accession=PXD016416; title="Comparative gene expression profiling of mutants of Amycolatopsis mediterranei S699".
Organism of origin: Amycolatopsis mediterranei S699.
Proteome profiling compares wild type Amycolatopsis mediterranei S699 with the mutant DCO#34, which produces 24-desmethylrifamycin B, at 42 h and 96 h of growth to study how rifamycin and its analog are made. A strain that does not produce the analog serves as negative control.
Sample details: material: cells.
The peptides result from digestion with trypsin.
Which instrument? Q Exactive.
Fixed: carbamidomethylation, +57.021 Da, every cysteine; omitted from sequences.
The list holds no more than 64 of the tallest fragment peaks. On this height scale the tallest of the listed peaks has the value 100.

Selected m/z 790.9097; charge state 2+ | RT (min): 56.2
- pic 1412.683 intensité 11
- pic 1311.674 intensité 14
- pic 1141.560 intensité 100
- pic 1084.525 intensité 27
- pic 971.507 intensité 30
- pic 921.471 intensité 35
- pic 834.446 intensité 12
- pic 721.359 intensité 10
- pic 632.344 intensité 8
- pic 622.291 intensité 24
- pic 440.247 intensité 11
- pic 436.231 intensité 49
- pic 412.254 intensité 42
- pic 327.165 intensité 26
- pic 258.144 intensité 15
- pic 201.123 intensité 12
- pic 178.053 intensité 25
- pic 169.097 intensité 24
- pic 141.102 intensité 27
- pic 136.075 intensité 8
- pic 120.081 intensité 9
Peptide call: APTGIGYSLVADGFGR - very strong
Mods: none; Elemental formula: C71H109N19O22; Mass error: +3.4 ppm; Share of listed intensity explained: 83%; Bonds covered: 10 of 15; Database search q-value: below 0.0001; Species: Amycolatopsis mediterranei; Order not shown by the fragments: A1-P2, A11-D12, G13-R16
Fragment matches: 436.231: y4, 622.291: y6, 721.359: y7, 834.446: y8, 921.471: y9, 1084.525: y10, 1141.560: y11, 1311.674: y13, 169.097: b2, 327.165: b4, 440.247: b5, 141.102: a2, 412.254: a5, 201.123: int(SL), 120.081: imm. F, 136.075: imm. Y